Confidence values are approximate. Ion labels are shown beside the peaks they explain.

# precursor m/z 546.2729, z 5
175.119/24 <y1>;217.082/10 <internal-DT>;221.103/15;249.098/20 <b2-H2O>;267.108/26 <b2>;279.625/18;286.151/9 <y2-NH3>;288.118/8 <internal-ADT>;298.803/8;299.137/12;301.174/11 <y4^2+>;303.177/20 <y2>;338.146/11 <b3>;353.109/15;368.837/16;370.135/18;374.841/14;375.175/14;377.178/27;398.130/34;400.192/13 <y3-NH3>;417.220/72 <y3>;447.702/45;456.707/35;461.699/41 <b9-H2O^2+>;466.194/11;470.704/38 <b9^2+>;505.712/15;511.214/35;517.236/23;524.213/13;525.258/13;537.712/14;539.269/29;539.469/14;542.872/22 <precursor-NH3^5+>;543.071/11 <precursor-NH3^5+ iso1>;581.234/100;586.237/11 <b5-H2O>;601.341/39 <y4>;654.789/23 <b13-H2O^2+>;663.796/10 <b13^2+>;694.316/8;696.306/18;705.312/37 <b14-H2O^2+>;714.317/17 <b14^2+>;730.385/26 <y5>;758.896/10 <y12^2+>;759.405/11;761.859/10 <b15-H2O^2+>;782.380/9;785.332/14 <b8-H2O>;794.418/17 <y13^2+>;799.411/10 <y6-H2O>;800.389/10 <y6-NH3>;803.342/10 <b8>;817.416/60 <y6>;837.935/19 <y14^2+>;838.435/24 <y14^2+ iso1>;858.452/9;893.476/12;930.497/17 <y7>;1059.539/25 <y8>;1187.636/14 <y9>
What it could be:
1. EHAEHAAGHLSADTIKEISEK(prop)NQR (high, 90%)
Modifications: propionylation on K21; Elemental formula: C114H183N37O41; Monoisotopic mass: 2726.3372 Da; Precursor mass error: -3.3 ppm; Intensity explained: 55%; Bonds covered: 18 of 23

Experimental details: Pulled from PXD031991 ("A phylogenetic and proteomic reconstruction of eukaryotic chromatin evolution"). Experimental condition: organism: Acanthamoeba castellanii; extract: acid-extracted histones. Proteolytic enzyme: trypsin. Run on Orbitrap Fusion Lumos, fragmented with HCD.